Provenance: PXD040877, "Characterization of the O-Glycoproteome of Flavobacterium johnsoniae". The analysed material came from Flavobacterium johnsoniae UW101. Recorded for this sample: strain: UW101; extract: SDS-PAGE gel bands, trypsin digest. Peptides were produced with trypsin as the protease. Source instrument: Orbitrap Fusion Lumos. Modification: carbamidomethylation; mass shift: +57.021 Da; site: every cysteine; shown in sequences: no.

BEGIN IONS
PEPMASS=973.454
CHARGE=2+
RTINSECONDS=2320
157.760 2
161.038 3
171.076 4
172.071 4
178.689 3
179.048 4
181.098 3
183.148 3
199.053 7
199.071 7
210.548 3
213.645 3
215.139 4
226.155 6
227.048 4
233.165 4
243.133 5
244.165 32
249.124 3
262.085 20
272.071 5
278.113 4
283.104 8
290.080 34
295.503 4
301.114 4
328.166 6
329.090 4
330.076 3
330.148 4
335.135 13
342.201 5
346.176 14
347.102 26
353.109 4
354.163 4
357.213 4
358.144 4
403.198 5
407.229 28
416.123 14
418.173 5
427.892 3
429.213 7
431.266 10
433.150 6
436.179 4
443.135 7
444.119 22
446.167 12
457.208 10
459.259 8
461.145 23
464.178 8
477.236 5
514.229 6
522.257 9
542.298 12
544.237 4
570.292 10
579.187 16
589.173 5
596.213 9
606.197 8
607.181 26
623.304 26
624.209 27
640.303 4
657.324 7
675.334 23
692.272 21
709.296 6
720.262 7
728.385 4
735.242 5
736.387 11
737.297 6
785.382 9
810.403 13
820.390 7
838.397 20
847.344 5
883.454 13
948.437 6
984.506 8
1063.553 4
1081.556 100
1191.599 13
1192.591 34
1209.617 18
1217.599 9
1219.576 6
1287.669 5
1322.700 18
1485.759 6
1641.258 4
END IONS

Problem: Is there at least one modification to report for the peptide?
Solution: No modification to report.

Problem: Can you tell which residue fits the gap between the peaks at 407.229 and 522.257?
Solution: Delta = 115.028; match: aspartate (D) (residue mass 115.027).

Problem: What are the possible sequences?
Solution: CEGNYIQPTFITDYPK (0.99)

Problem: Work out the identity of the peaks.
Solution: 172.071 -> int(GN) | 215.139 -> int(IT) | 226.155 -> y2-H2O | 244.165 -> y2 | 249.124 -> int(TF) | 262.085 -> a2 | 272.071 -> b2-H2O | 278.113 -> int(NY) | 283.104 -> int(EGN-H2O) | 290.080 -> b2 | 301.114 -> int(EGN) | 328.166 -> int(PTF-H2O) | 329.090 -> b3-H2O | 335.135 -> int(GNY) | 346.176 -> int(PTF) | 347.102 -> b3 | 407.229 -> y3 | 433.150 -> a4 | 443.135 -> b4-H2O | 444.119 -> b4-NH3 | 459.259 -> int(PTFI) | 461.145 -> b4 | 464.178 -> int(EGNY) | 477.236 -> int(FITD) | 522.257 -> y4 | 596.213 -> a5 | 606.197 -> b5-H2O | 607.181 -> b5-NH3 | 623.304 -> y5 | 624.209 -> b5 | 675.334 -> int(PTFITD) | 709.296 -> a6 | 720.262 -> b6-NH3 | 736.387 -> y6 | 737.297 -> b6 | 847.344 -> b7-H2O | 883.454 -> y7 | 984.506 -> y8 | 1063.553 -> y9-H2O | 1081.556 -> y9 | 1191.599 -> y10-H2O | 1192.591 -> y10-NH3 | 1209.617 -> y10 | 1322.700 -> y11 | 1485.759 -> y12

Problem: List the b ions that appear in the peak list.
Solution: b2, b3, b4, b5 and b6.